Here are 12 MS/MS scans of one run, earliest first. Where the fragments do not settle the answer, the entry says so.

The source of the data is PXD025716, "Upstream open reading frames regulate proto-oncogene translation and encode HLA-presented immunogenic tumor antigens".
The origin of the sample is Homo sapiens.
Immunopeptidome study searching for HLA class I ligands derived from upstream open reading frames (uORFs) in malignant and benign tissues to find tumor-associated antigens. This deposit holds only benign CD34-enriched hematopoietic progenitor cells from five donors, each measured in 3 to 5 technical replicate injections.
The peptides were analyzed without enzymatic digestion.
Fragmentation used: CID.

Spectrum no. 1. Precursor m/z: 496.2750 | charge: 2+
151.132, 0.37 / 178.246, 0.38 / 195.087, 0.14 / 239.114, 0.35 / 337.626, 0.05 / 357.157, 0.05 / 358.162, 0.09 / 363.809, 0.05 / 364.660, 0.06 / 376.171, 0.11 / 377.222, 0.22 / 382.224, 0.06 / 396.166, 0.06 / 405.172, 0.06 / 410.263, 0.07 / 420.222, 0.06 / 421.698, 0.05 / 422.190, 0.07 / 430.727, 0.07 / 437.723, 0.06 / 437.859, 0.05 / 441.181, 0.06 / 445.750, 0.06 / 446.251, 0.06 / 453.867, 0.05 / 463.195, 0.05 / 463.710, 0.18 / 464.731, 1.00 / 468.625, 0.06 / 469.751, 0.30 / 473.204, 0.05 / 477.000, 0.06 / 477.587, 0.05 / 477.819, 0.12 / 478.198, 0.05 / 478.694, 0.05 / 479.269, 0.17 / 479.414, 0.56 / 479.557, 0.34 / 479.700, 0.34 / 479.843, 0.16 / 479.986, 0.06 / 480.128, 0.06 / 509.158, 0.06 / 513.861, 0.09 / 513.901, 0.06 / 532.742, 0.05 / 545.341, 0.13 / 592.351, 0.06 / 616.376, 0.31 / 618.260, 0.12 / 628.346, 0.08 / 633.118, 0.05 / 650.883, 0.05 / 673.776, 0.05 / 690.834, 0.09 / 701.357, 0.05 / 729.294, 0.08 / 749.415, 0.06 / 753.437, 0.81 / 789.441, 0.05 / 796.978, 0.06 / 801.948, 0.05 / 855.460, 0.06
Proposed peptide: THHAARVSL [good]
Monoisotopic mass: 990.5359 Da
Explained intensity: 25%
Bond coverage: 5 of 8
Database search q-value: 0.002
From protein: Histone-lysine N-methyltransferase KMT5C (KMT5C, Q86Y97)
Stretches of unproven order: A5-S8
Fragment ions:
239.114: b(2)
358.162: b(3)-H2O
376.171: b(3)
377.222: y(7) 2+
430.727: b(8) 2+
445.750: y(8) 2+
446.251: y(8) 2+ isotope
545.341: y(5)
616.376: y(6)
753.437: y(7)

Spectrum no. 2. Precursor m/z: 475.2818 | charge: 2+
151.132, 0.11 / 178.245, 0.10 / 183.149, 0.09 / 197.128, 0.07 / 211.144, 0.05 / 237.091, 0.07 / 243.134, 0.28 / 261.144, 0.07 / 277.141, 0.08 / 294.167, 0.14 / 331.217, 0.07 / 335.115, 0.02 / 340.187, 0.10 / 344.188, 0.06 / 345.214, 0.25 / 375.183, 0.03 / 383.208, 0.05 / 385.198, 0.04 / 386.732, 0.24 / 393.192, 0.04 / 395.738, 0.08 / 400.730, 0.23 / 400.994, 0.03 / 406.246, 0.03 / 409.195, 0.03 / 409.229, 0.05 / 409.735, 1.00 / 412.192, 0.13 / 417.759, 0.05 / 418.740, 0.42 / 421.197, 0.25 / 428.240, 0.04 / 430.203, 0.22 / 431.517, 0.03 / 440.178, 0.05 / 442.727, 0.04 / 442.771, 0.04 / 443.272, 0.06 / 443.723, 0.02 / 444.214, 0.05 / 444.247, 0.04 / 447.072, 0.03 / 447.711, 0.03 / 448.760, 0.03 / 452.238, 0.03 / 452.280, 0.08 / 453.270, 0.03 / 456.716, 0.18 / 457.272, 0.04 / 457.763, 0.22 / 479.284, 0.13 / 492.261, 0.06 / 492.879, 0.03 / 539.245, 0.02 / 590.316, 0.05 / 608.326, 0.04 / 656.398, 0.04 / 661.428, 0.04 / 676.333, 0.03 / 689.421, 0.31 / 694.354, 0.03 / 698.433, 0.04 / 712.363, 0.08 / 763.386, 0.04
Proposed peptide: HRGKPIEL [good]
Monoisotopic mass: 948.5505 Da
Explained intensity: 42%
Bond coverage: 4 of 7
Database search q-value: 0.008
From protein: E3 ubiquitin-protein ligase UBR1 (UBR1, Q8IWV7)
Stretches of unproven order: H1-R2, G3-K4, P5-I6
Fragment ions:
243.134: y(2)-H2O
261.144: y(2)
277.141: b(2)-NH3
294.167: b(2)
340.187: PIE internal
345.214: b(6) 2+
400.730: b(7)-H2O 2+
409.735: b(7) 2+
453.270: y(4)-H2O
479.284: b(4)
656.398: y(6)
661.428: a(6)
689.421: b(6)

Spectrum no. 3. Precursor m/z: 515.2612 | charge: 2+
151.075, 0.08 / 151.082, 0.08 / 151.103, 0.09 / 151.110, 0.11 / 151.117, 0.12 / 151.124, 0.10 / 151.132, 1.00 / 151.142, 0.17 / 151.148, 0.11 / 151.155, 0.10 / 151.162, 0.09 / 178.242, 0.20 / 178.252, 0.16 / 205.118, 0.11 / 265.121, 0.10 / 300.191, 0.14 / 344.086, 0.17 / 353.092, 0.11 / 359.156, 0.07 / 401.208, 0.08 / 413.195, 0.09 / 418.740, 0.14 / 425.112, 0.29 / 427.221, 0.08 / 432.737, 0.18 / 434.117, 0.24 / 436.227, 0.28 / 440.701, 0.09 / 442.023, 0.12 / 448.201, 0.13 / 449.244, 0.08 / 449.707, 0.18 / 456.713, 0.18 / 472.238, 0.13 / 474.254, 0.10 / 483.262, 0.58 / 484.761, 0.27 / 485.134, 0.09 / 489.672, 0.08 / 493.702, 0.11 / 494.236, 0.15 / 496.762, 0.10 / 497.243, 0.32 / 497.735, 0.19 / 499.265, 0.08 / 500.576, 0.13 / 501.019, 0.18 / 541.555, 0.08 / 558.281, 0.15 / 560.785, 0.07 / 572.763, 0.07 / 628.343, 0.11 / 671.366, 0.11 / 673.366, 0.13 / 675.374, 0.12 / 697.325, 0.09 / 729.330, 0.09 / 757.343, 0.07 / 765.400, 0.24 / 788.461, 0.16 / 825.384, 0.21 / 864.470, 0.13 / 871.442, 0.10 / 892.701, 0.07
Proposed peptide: SAAELRHVM(+15.99) [firm]
Monoisotopic mass: 1028.5073 Da
Explained intensity: 23%
Bond coverage: 6 of 8
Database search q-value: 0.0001
Stretches of unproven order: S1-A2, A3-E4
Fragment ions:
265.121: y(2)
359.156: b(4)
427.221: y(7)-H2O 2+
432.737: b(8) 2+
436.227: y(7) 2+
472.238: b(5)
483.262: prec-CH4SO 2+
558.281: y(4)
628.343: b(6)
671.366: y(5)
765.400: b(7)
864.470: b(8)
871.442: y(7)

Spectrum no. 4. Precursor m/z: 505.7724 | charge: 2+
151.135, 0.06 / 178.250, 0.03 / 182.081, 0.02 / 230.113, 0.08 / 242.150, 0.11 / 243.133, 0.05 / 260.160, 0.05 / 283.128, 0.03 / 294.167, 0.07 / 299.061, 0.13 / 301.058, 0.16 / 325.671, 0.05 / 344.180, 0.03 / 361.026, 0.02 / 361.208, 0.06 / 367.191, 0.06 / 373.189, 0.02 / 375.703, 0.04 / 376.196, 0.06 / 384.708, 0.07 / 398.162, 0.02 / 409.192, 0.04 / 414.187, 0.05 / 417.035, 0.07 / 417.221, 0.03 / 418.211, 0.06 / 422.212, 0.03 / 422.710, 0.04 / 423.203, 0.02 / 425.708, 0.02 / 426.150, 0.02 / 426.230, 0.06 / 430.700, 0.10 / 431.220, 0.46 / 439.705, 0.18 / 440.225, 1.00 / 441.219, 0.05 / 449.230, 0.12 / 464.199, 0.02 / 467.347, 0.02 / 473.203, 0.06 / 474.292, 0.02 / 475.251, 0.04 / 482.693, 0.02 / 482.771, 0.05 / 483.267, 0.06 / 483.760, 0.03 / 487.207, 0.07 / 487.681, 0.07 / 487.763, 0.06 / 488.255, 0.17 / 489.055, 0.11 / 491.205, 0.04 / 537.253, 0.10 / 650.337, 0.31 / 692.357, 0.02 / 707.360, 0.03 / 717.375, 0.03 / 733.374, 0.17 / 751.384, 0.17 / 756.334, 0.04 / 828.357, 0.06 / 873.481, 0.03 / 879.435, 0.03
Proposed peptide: HRDGALTQL [firm]
Monoisotopic mass: 1009.5305 Da
Explained intensity: 55%
Bond coverage: 7 of 8
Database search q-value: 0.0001
From protein: NADPH--cytochrome P450 reductase (POR, P16435)
Stretches of unproven order: G4-A5
Fragment ions:
230.113: TQ internal
242.150: y(2)-H2O
243.133: y(2)-NH3
260.160: y(2)
294.167: b(2)
325.671: b(6) 2+
344.180: y(3)-NH3
361.208: y(3)
367.191: b(7)-H2O 2+
376.196: b(7) 2+
409.192: b(3)
431.220: b(8)-H2O 2+
440.225: b(8) 2+
474.292: y(4)
537.253: b(5)
650.337: b(6)
717.375: y(7)
733.374: b(7)-H2O
751.384: b(7)
873.481: y(8)
879.435: b(8)

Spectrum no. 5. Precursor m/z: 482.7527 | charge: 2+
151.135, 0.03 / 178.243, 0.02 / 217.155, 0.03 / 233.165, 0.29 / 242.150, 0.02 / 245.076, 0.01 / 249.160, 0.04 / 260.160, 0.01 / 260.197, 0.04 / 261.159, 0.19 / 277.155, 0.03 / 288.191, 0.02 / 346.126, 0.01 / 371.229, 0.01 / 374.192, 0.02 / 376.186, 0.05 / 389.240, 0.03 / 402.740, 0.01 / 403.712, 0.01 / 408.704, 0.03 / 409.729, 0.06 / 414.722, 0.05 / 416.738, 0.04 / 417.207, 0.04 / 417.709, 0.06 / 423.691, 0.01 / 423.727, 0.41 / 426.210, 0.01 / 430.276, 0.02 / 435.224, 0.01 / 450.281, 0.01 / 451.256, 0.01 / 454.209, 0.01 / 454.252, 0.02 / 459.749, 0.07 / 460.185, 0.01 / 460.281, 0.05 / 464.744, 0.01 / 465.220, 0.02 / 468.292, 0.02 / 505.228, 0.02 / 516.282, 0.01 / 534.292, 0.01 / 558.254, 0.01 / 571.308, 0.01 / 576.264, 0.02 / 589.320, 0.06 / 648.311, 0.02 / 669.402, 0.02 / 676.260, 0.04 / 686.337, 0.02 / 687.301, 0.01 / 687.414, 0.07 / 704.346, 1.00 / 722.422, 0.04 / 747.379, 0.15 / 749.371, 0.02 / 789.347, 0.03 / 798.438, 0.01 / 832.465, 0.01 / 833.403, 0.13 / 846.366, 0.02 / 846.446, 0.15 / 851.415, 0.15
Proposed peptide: IFDEAEKL [firm]
Monoisotopic mass: 963.4913 Da
Explained intensity: 56%
Bond coverage: 7 of 7
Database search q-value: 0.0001
From protein: Torsin-3A (TOR3A, Q9H497)
Stretches of unproven order: none
Fragment ions:
233.165: a(2)
245.076: DE internal
260.197: y(2)
261.159: b(2)
371.229: y(3)-H2O
376.186: b(3)
389.240: y(3)
417.207: b(7) 2+
426.210: y(7) 2+
460.281: y(4)
505.228: b(4)
558.254: b(5)-H2O
571.308: y(5)-H2O
576.264: b(5)
589.320: y(5)
686.337: y(6)-H2O
687.301: b(6)-H2O
704.346: y(6)
833.403: b(7)
851.415: y(7)

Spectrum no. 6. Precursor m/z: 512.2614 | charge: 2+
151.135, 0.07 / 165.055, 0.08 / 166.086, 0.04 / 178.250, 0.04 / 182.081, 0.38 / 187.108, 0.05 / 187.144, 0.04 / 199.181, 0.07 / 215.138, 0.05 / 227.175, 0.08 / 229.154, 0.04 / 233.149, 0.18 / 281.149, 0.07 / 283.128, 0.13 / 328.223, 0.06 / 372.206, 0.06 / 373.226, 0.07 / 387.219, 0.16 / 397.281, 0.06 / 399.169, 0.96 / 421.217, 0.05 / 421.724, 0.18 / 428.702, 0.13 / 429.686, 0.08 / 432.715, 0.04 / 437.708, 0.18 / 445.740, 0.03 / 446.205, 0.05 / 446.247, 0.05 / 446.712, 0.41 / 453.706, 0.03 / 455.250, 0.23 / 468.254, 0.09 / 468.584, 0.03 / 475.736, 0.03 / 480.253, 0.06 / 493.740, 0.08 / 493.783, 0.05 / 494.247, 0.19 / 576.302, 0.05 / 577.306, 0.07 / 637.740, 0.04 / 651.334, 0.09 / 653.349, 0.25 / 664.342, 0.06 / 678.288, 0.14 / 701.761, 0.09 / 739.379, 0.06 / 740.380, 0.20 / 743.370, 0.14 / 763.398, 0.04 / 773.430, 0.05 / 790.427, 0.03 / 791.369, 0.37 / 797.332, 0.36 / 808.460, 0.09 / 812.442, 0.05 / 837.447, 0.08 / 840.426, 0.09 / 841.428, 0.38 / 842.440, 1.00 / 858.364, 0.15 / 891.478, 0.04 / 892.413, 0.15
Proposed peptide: YPPGTQVVY [fair]
Fragment ions:
182.081: y(1)
281.149: y(2)
743.370: b(7)
763.398: y(7)
842.440: b(8)
Looks chimeric with: YPGQPPVTY (2+), giving y(2) 283.128, b(4) 446.205, y(5) 576.302, b(7) 739.379, b(8) 840.426

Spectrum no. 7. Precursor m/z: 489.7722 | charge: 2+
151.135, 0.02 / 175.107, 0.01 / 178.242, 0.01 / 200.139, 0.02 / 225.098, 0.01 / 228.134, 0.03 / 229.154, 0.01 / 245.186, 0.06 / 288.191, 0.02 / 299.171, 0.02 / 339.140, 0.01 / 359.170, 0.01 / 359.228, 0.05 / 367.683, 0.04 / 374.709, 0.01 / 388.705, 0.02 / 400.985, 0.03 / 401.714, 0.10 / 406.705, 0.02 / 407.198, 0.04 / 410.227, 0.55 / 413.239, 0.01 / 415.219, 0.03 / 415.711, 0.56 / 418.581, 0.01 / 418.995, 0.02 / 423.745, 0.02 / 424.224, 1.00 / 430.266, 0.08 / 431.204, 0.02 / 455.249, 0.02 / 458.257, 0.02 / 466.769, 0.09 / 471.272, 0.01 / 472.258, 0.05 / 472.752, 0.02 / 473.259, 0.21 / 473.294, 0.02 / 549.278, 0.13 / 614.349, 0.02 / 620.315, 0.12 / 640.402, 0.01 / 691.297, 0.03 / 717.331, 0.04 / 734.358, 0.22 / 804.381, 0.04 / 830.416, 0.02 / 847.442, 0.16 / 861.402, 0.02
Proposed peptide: SHNPLANIL [firm]
Monoisotopic mass: 977.5294 Da
Explained intensity: 65%
Bond coverage: 6 of 8
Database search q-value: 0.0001
From protein: Regulation of nuclear pre-mRNA domain-containing protein 2 (RPRD2, Q5VT52)
Stretches of unproven order: S1-H2, P4-L5
Fragment ions:
200.139: NI-CO internal
225.098: b(2)
228.134: NI internal
245.186: y(2)
299.171: LAN internal
339.140: b(3)
359.170: b(7)-NH3 2+
359.228: y(3)
367.683: b(7) 2+
413.239: y(4)-NH3
415.219: b(8)-H2O 2+
415.711: b(8)-NH3 2+
424.224: b(8) 2+
430.266: y(4)
549.278: b(5)
620.315: b(6)
640.402: y(6)
717.331: b(7)-NH3
734.358: b(7)
830.416: b(8)-NH3
847.442: b(8)

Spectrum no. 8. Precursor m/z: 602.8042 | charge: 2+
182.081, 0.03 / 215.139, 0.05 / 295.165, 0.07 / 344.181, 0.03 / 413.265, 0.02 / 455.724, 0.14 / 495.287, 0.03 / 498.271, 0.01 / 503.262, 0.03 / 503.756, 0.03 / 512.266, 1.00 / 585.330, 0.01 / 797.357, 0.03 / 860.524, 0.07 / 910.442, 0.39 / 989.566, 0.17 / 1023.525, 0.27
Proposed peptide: HPFVDSNLLY [good]
Monoisotopic mass: 1203.5924 Da
Explained intensity: 83%
Bond coverage: 3 of 9
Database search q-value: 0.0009
From protein: DEP domain-containing mTOR-interacting protein (DEPTOR, Q8TB45)
Stretches of unproven order: H1-N7
Fragment ions:
182.081: y(1)
295.165: y(2)
455.724: b(8) 2+
503.262: b(9)-H2O 2+
503.756: b(9)-NH3 2+
512.266: b(9) 2+
797.357: b(7)
910.442: b(8)
1023.525: b(9)

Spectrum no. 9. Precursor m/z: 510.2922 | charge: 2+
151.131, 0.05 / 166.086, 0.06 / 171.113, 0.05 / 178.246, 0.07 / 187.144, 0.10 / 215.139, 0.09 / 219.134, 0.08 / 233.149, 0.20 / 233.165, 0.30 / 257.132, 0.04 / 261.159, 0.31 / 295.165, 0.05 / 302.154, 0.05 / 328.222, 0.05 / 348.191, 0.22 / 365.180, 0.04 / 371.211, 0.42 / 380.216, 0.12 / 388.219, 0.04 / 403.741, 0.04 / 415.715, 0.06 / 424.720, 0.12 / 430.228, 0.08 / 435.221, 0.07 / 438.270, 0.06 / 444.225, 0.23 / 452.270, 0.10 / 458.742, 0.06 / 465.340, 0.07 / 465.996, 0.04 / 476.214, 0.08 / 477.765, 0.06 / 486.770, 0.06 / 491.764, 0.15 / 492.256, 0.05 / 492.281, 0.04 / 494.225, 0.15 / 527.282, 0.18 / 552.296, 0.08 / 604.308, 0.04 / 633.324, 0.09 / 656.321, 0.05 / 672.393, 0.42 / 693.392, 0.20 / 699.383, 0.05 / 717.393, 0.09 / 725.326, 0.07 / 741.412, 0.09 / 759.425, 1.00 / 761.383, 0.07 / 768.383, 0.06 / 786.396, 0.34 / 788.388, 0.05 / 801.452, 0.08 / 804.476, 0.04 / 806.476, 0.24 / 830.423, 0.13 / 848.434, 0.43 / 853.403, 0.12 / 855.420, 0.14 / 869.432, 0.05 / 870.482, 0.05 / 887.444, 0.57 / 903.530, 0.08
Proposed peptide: FLSPDKLSL [good]
Monoisotopic mass: 1018.5699 Da
Explained intensity: 35%
Bond coverage: 3 of 8
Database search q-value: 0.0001
From protein: DnaJ homolog subfamily A member 1 (DNAJA1, P31689)
Stretches of unproven order: F1-L2, P4-L7, S8-L9
Fragment ions:
219.134: y(2)
233.165: a(2)
261.159: b(2)
348.191: b(3)
371.211: y(7)-H2O 2+
380.216: y(7) 2+
672.393: y(6)
741.412: y(7)-H2O
759.425: y(7)
801.452: b(7)
Looks chimeric with: AVMLHSFTL (2+), giving b(2) 171.113, y(2) 233.149, b(3) 302.154, b(5) 552.296, y(5) 604.308, y(6) 717.393, b(7) 786.396, y(7) 848.434, b(8) 887.444

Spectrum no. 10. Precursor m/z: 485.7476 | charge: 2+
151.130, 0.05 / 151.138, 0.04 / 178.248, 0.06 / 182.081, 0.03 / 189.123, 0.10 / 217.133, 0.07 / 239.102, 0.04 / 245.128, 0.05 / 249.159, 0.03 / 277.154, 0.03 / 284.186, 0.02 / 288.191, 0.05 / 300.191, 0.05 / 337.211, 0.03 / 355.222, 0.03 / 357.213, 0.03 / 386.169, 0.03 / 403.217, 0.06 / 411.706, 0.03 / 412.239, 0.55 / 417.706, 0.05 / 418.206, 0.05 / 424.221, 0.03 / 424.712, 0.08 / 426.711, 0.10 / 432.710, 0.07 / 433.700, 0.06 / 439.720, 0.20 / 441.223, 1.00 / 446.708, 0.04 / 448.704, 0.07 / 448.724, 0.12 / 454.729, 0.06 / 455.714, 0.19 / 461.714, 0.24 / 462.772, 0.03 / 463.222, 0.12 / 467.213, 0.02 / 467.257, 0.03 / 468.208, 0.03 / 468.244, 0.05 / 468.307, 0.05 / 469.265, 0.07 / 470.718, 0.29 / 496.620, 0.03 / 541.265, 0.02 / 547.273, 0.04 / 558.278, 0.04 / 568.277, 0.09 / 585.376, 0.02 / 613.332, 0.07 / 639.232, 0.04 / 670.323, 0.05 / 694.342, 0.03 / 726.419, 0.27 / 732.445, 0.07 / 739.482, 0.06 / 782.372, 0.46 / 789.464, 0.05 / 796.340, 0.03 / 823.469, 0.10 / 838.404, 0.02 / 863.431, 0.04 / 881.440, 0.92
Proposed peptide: YLFGSDVVA [firm]
Monoisotopic mass: 969.4807 Da
Explained intensity: 27%
Bond coverage: 6 of 8
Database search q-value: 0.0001
From protein: Serine/threonine-protein phosphatase 4 catalytic subunit (PPP4C, P60510)
Stretches of unproven order: Y1-L2, G4-S5
Fragment ions:
189.123: y(2)
249.159: a(2)
277.154: b(2)
288.191: y(3)
403.217: y(4)
424.221: b(3)
547.273: y(6)
568.277: b(5)
694.342: y(7)
782.372: b(7)
863.431: b(8)-H2O
881.440: b(8)

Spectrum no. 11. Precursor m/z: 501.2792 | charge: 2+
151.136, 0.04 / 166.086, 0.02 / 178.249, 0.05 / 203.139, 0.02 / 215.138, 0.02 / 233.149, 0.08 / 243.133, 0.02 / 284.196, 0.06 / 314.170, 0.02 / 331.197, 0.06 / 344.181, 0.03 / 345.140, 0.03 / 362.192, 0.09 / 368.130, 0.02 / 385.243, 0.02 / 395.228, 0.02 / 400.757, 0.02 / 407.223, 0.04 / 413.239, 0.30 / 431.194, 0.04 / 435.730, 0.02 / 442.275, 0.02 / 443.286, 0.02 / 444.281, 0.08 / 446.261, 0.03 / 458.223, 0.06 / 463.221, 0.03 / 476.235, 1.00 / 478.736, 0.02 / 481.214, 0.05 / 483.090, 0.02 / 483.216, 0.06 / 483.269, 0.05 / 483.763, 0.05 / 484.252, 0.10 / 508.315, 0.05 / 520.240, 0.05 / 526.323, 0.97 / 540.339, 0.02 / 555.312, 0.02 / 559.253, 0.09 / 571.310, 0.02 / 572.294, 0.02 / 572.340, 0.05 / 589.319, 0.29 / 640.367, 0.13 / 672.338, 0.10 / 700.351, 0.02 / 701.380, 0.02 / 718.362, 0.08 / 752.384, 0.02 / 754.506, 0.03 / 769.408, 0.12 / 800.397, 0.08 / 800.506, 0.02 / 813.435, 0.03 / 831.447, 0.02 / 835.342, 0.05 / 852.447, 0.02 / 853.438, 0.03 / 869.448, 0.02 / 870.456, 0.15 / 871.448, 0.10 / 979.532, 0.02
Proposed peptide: GLLEINETL [firm]
Monoisotopic mass: 1000.5441 Da
Explained intensity: 70%
Bond coverage: 7 of 8
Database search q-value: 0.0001
From protein: Vacuolar protein-sorting-associated protein 36 (VPS36, Q86VN1)
Stretches of unproven order: G1-L2
Fragment ions:
215.138: y(2)-H2O
233.149: y(2)
243.133: LE internal
284.196: b(3)
344.181: y(3)-H2O
345.140: NET internal
362.192: y(3)
385.243: a(4)
395.228: b(4)-H2O
413.239: b(4)
458.223: y(4)-H2O
476.235: y(4)
508.315: b(5)-H2O
526.323: b(5)
571.310: y(5)-H2O
572.294: y(5)-NH3
589.319: y(5)
640.367: b(6)
700.351: y(6)-H2O
718.362: y(6)
752.384: b(7)-NH3
769.408: b(7)
813.435: y(7)-H2O
831.447: y(7)
852.447: b(8)-H2O
870.456: b(8)

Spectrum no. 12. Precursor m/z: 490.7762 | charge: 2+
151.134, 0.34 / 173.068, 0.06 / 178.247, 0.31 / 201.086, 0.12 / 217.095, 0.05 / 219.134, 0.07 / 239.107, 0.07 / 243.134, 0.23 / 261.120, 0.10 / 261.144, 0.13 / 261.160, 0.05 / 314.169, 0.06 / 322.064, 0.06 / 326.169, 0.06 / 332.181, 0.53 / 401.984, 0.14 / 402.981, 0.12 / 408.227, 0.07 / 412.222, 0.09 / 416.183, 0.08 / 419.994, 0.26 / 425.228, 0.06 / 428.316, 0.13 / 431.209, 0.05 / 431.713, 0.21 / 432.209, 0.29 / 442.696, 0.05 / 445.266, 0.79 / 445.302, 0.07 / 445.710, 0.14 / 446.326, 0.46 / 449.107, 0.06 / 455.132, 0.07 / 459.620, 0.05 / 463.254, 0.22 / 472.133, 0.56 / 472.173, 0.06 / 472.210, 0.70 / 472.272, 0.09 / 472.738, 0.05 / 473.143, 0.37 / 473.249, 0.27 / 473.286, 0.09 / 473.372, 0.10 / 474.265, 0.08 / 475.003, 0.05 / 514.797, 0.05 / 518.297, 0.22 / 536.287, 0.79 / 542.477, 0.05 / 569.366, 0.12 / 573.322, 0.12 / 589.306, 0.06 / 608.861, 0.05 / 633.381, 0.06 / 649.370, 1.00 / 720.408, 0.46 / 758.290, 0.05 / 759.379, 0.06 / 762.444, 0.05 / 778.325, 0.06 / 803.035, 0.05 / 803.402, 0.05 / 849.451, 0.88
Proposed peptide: FLFGALAEL [firm]
Monoisotopic mass: 979.5379 Da
Explained intensity: 43%
Bond coverage: 6 of 8
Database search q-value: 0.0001
Stretches of unproven order: F1-L2, G4-A5
Fragment ions:
201.086: AE internal
243.134: y(2)-H2O
261.144: y(2)
261.160: b(2)
314.169: y(3)-H2O
332.181: y(3)
408.227: b(3)
445.266: y(4)
536.287: b(5)
573.322: y(6)
649.370: b(6)
720.408: b(7)
849.451: b(8)